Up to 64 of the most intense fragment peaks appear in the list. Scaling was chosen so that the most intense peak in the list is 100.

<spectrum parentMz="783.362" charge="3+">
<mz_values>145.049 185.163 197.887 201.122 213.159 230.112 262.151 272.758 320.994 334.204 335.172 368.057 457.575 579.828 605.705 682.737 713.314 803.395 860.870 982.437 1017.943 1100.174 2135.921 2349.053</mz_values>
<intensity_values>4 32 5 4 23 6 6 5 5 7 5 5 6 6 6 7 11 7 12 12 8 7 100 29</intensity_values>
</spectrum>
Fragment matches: y(18)^2 1017.943, y(19) 2135.921, b(2) 213.159, a(2) 185.163, VT internal 201.122
Top candidate: LVTSPCCIVTSTYGWTANM(ox)ER
Assignment confidence: 0.60

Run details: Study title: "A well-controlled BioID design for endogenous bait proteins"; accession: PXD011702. Derived from Homo sapiens. Sample conditions: strain: HCT116; material: cells; treatment: doxorubicin and biotin; dose: doxorubicin 1 µM; biotin 50 µM; time: 24 h; medium: McCoy's 5A with dialyzed FBS; extract: streptavidin enrichment of biotinylated proteins. The sample was digested using trypsin. The data come from Q Exactive. Note that fragments of known charge are reported as if singly charged.